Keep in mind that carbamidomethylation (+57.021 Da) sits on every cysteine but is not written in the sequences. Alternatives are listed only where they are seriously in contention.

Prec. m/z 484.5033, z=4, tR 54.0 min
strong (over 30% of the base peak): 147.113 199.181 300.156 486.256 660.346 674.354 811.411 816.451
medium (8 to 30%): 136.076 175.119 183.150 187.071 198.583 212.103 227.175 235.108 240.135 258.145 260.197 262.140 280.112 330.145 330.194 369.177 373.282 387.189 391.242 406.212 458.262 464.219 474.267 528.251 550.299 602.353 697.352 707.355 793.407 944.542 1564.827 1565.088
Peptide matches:
1) KEEVPNYMKDVNDLLK [99%]
Molecular formula: C85H139N21O28S
Theoretical neutral mass: 1933.9819 Da
Matched intensity: 29%
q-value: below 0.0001
Measured neutral mass: 1933.984 Da
Residues the ladder does not order: K1-E2, P5-N6, Y7-M8, D10-V11, N12-D13
Fragment assignments: 486.256 = b4, 816.451 = y7, 147.113 = y1, 136.076 = imm(Y), 260.197 = y2, 944.542 = y8, 387.189 = b3, 602.353 = y5, 258.145 = b2, 697.352 = b6, 373.282 = y3, 240.135 = b2-H2O, 369.177 = b3-H2O, 458.262 = a4

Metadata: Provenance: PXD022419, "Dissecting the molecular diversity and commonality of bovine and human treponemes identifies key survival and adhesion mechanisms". Conditions of this sample: organism: Treponema phagedenis; material: cell pellet. The sample was digested using trypsin. The instrument used was Q Exactive.